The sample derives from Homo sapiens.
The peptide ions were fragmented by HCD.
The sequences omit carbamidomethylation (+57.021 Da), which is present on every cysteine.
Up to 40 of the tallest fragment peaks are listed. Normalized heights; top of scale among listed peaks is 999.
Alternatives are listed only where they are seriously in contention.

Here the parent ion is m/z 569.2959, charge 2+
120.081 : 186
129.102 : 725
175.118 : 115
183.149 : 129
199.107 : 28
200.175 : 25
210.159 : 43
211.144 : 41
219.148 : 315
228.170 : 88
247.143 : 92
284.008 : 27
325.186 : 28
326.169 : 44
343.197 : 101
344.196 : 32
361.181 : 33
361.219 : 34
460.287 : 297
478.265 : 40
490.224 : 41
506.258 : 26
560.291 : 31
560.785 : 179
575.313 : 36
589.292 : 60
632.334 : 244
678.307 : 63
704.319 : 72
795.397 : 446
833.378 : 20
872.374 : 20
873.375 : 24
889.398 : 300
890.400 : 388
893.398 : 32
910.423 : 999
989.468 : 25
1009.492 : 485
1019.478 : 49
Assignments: 175.12 y1 | 200.18 a2 | 210.16 b2-H2O | 211.14 b2-NH3 | 228.17 b2 | 325.19 b3-H2O | 326.17 b3-NH3 | 343.20 b3 | 344.20 y3-NH3 | 361.22 y3 | 460.29 y4 | 478.27 a4 | 506.26 b4 | 560.29 parent-H2O²⁺ | 560.79 parent-NH3²⁺ | 575.31 y5 | 632.33 y6 | 678.31 b6 | 795.40 y7 | 893.40 y8-NH3 | 910.42 y8 | 1009.49 y9
Putative IDs: {"KVDYGDVSVR": "confident"}
Precursor error: -4.7 ppm
Backbone bonds with an ion: 8 of 9
Residues whose order the peaks leave open: S8-V9